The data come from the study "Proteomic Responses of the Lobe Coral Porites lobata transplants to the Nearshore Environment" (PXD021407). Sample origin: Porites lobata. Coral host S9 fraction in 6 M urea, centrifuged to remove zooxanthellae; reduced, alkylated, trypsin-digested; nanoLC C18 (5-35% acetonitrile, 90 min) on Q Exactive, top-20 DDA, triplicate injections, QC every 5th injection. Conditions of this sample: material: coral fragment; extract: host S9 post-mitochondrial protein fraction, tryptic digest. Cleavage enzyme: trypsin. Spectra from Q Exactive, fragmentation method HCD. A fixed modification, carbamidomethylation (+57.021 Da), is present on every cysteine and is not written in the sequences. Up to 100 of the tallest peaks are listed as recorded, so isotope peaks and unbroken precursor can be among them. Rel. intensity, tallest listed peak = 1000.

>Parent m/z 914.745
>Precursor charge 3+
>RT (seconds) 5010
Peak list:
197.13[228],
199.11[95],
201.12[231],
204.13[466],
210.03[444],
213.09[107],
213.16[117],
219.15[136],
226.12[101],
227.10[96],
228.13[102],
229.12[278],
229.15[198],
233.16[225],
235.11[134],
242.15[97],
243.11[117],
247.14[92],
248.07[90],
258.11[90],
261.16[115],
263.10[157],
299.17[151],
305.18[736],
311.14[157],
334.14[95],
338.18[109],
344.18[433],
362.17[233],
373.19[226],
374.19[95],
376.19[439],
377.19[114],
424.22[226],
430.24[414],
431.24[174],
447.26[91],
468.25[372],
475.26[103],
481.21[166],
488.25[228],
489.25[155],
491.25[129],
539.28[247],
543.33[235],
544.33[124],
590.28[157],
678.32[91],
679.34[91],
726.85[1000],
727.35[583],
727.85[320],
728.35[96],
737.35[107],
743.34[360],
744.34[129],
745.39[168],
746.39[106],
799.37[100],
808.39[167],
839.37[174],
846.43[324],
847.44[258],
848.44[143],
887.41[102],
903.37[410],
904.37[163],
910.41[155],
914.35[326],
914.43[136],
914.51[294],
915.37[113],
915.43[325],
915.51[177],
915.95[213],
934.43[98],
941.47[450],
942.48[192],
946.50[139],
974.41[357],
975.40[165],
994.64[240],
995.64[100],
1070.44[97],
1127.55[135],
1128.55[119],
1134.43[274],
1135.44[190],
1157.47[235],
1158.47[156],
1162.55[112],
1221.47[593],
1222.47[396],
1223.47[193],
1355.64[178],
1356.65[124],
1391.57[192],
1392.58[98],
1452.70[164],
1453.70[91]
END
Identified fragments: 204.13 is y2 +GK; 305.18 is y3 +T; 468.25 is y4 +Y; 539.28 is y5 +A; 743.34 is y7 +GM(+15.99); 903.37 is y8 +C; 974.41 is y9 +A; 1134.43 is y10 +C; 1221.47 is y11 +S; 1391.57 is y13 +GL; 229.12 is b2 +LD; 376.19 is b3 +F; 475.26 is b4 +V; 590.28 is b5 +D; 737.35 is b6 +F; 808.39 is b7 +A; 679.34 is y7-CH4SO; 839.37 is y8-CH4SO; 910.41 is y9-CH4SO; 1070.44 is y10-CH4SO; 1157.47 is y11-CH4SO; 201.12 is a2; 447.26 is a4; 243.11 is internal-GQG; 299.17 is internal-LGQ; 334.14 is internal-DFA; 362.17 is internal-DFV; 377.19 is b3 iso1; 744.34 is y7 iso1; 904.37 is y8 iso1; 975.40 is y9 iso1; 1135.44 is y10 iso1; 1158.47 is y11-CH4SO iso1; 1222.47 is y11 iso1; 1223.47 is y11 iso2; 1392.58 is y13 iso1
Possible sequences:
1. LDFVDFATGSLGQGLSCACGM(+15.99)AYTGK [0.99]
Modifications: oxidation on M21; Calculated mass: 2741.2135 Da; Protein's organism: Porites lobata; Measured neutral mass: 2741.213 Da